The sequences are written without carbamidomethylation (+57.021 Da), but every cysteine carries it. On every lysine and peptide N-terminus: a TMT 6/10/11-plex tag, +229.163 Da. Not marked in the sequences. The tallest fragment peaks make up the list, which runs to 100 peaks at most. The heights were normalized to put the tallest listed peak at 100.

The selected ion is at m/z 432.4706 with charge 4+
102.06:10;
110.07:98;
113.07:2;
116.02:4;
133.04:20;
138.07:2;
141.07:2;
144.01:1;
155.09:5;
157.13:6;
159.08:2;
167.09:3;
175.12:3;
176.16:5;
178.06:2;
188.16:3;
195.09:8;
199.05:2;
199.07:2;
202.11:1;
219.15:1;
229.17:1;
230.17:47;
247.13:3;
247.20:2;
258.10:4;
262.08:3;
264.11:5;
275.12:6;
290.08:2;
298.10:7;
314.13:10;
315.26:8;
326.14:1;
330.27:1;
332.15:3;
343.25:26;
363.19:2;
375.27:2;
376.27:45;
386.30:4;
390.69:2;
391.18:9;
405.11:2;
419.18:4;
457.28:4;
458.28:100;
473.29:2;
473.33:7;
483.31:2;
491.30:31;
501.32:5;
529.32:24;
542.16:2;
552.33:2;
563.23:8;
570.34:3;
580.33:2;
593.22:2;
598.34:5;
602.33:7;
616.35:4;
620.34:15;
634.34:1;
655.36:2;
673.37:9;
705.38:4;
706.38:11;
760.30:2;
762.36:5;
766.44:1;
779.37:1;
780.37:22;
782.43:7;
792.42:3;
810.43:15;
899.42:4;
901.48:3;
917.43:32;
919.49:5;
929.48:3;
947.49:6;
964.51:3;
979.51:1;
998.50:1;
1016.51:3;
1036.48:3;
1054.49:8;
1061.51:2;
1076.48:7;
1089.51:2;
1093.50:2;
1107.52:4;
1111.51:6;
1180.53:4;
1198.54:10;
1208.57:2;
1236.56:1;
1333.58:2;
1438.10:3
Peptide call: LDASGHHCEDK
How sure: almost certain, 99%
Lower-ranked matches: -
Cleavages seen: 10 of 10
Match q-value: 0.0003
Annotation: b2 458.28, H immonium 110.07, cleaved tag 230.17, y1 376.27, y5 917.43, y2 491.30, b1 343.25, b3 529.32, y4 780.37, C(cam) immonium 133.04, b6 810.43, y3 620.34, E immonium 102.06, y8 1198.54, b5 673.37, int GH 195.09, a1 315.26, y6 1054.49, a6 782.43, y3-H2O 602.33, int HC 298.10, y7 1111.51, b7 947.49, int HH 275.12, a7 919.49, y4-H2O 762.36, a3 501.32, b4-H2O 598.34, y5-H2O 899.42, y8-H2O 1180.53, b4 616.35, b8 1107.52, int SGHH 419.18, int GHH 332.15, int CE-CO 262.08, b7-H2O 929.48, b6-H2O 792.42, y6-H2O 1036.48, int HH-CO 247.13, int GH-CO 167.09, int AS 159.08, b5-H2O 655.36, int AS-H2O 141.07, int HCED 542.16, int CE 290.08, y7-H2O 1093.50, a9 1208.57, y4(2+) 390.69, b10-H2O 1333.58, y2-H2O 473.29, int CED 405.11, b8-H2O 1089.51, b9 1236.56

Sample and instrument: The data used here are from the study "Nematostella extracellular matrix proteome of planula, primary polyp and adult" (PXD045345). Source organism: Nematostella vectensis. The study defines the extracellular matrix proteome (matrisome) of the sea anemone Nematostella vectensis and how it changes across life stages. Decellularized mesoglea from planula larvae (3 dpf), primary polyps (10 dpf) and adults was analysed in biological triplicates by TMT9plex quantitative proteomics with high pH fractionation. Sample conditions: material: decellularized mesoglea (extracellular matrix). The protease used was trypsin. The measurements were made on Q Exactive.